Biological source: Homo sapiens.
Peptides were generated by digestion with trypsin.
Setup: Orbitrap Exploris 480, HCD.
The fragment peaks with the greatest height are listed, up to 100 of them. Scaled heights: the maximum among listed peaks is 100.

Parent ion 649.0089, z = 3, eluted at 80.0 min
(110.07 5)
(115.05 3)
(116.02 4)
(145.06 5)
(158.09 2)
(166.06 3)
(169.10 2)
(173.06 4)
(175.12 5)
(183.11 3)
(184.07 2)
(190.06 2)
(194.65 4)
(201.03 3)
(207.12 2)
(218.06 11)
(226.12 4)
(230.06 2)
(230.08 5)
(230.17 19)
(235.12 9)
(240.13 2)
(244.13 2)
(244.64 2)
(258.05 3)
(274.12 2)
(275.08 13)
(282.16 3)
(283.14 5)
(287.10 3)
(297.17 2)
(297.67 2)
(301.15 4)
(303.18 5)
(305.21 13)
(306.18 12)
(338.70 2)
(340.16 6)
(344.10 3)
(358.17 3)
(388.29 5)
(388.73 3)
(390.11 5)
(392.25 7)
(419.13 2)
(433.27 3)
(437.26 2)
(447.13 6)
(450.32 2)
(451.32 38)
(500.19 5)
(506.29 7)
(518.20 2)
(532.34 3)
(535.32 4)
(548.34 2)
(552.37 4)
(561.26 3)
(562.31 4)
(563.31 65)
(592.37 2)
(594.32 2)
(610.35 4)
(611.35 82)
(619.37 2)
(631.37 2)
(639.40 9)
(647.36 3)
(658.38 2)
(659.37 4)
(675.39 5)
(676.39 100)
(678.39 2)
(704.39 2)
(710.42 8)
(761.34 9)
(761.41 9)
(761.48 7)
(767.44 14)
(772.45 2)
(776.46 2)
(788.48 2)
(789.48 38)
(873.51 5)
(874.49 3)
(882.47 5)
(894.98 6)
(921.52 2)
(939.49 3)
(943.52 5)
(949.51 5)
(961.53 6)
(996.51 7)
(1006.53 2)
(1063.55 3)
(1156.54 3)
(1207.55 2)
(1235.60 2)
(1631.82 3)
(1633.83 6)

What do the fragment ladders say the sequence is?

Precursor m/z = 649.0089, charge = 3+, neutral mass = 1944.005 Da.

y ions read from the C-terminal end; the starting point is water plus a proton (19.018):
y1 451.32: +432.30 = K(+304.21)
y2 611.35: +160.03 = C(+57.02)
y3 710.42: +99.07 = V
y4 767.44: +57.02 = G
y5 882.47: +115.03 = a mass that would fit D
y6 939.49: +57.02 = G
y7 996.51: +57.02 = G
y8 1156.54: +160.03 = C(+57.02)
MH+ minus the last y ion: 788.47 = an unassigned stretch

Start at 1.007 (a proton) and follow the b series from the N-terminus:
b1 392.25: +391.24 = S with the terminal +304.21
b2 506.29: +114.04 = N
b3 563.31: +57.02 = G
b4 676.39: +113.08 = L/I
b5 789.48: +113.09 = L/I
b6 949.51: +160.03 = C(+57.02)
b7 1006.53: +57.02 = G
b8 1063.55: +57.02 = G
b10 1235.60: +172.05 = tentatively D + G, order unknown
Between the last b ion and the whole peptide (MH+ - H2O): 691.40 = an unassigned stretch

What the steps support is [TMTpro]-SNGLLC[Carbamidomethyl]GG[115.03 Da]GVC[Carbamidomethyl]K[TMTpro]; they leave the rest open. Read L as L or I.

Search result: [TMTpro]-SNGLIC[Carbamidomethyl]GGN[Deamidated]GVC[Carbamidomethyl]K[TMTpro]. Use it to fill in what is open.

The gap of 115.03 is N[Deamidated], calculated 115.027.
Total: 1944.005 Da calculated, 1944.005 Da from the precursor.

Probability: 99%
Ions assigned: 676.39 is b4 | 611.35 is y2 | 563.31 is b3 | 451.32 is y1 | 789.48 is b5 | 767.44 is y4 | 275.08 is internal C[Carbamidomethyl]GG | 305.21 is whole tag | 306.18 is y2^2+ | 218.06 is internal C[Carbamidomethyl]G | 710.42 is y3 | 761.48 is a5 | 392.25 is b1 | 996.51 is y7 | 506.29 is b2 | 949.51 is b6 | 145.06 is internal GN[Deamidated]-CO | 230.08 is internal GGN[Deamidated] | 882.47 is y5 | 390.11 is internal C[Carbamidomethyl]GGN[Deamidated] | 173.06 is internal GN[Deamidated] | 659.37 is b4-NH3 | 535.32 is a3 | 939.49 is y6 | 287.10 is internal GGN[Deamidated]G | 1063.55 is b8 | 115.05 is internal GG | 1156.54 is y8 | 1235.60 is b10 | 274.12 is internal IC[Carbamidomethyl] | 594.32 is y2-NH3 | 921.52 is a6 | 190.06 is internal C[Carbamidomethyl]G-CO | 1006.53 is b7 | 772.45 is b5-NH3 | 297.67 is y2-NH3^2+ | 658.38 is b4-H2O